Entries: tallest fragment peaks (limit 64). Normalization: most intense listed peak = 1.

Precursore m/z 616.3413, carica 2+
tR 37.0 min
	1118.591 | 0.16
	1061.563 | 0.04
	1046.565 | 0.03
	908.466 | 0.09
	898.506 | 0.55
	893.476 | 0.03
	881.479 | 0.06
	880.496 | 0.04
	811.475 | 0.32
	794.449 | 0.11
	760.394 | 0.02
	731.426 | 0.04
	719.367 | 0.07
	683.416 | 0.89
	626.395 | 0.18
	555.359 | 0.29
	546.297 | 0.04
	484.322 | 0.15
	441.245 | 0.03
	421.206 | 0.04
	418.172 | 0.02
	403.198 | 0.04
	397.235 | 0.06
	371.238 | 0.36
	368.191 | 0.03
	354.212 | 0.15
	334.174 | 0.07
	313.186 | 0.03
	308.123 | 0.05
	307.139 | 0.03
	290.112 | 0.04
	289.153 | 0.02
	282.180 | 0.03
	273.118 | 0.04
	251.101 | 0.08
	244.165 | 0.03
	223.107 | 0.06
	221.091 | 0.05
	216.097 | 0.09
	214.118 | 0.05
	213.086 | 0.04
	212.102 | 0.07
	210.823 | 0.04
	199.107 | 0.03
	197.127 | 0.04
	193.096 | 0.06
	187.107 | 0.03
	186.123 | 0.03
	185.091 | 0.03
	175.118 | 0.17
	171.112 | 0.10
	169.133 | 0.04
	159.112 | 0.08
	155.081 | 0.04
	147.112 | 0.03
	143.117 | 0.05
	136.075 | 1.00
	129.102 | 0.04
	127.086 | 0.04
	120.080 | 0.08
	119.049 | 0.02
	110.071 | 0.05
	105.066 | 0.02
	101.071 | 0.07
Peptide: LGYSQGAALPVR
Confidence in the match: very high
Mass error: -3.3 ppm | Bonds covered: 10 of 11 | Neutral mass: 1230.668 Da | Cleavage: one end was not made by the enzyme | Order not shown by the fragments: P10-V11
Labelled peaks:
	1118.591 | 0.16 (y11)
	1061.563 | 0.04 (y10)
	1046.565 | 0.03 (unassigned)
	908.466 | 0.09 (unassigned)
	898.506 | 0.55 (y9)
	893.476 | 0.03 (unassigned)
	881.479 | 0.06 (y9-NH3)
	880.496 | 0.04 (y9-H2O)
	811.475 | 0.32 (y8)
	794.449 | 0.11 (y8-NH3)
	760.394 | 0.02 (unassigned)
	731.426 | 0.04 (unassigned)
	719.367 | 0.07 (unassigned)
	683.416 | 0.89 (y7)
	626.395 | 0.18 (y6)
	555.359 | 0.29 (y5)
	546.297 | 0.04 (unassigned)
	484.322 | 0.15 (y4)
	441.245 | 0.03 (y9-NH3++)
	421.206 | 0.04 (b4)
	418.172 | 0.02 (unassigned)
	403.198 | 0.04 (b4-H2O)
	397.235 | 0.06 (unassigned)
	371.238 | 0.36 (y3)
	368.191 | 0.03 (unassigned)
	354.212 | 0.15 (y3-NH3)
	334.174 | 0.07 (b3)
	313.186 | 0.03 (int. GAAL)
	308.123 | 0.05 (int. GYS)
	307.139 | 0.03 (unassigned)
	290.112 | 0.04 (int. GYS-H2O)
	289.153 | 0.02 (unassigned)
	282.180 | 0.03 (int. ALP)
	273.118 | 0.04 (int. SQG)
	251.101 | 0.08 (int. YS)
	244.165 | 0.03 (unassigned)
	223.107 | 0.06 (int. YS-CO)
	221.091 | 0.05 (int. GY)
	216.097 | 0.09 (int. SQ)
	214.118 | 0.05 (unassigned)
	213.086 | 0.04 (unassigned)
	212.102 | 0.07 (unassigned)
	210.823 | 0.04 (unassigned)
	199.107 | 0.03 (unassigned)
	197.127 | 0.04 (int. PV)
	193.096 | 0.06 (int. GY-CO)
	187.107 | 0.03 (unassigned)
	186.123 | 0.03 (unassigned)
	185.091 | 0.03 (unassigned)
	175.118 | 0.17 (y1)
	171.112 | 0.10 (b2)
	169.133 | 0.04 (int. PV-CO)
	159.112 | 0.08 (unassigned)
	155.081 | 0.04 (unassigned)
	147.112 | 0.03 (unassigned)
	143.117 | 0.05 (a2)
	136.075 | 1.00 (imm Y)
	129.102 | 0.04 (unassigned)
	127.086 | 0.04 (unassigned)
	120.080 | 0.08 (unassigned)
	119.049 | 0.02 (unassigned)
	110.071 | 0.05 (unassigned)
	105.066 | 0.02 (unassigned)
	101.071 | 0.07 (imm Q)

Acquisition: The sample was sourced from Actinia fragacea. Experimental condition: extract: SDT buffer protein extract, trypsin digest. The protease used was trypsin. Note that the data were acquired on Q Exactive HF with HCD fragmentation.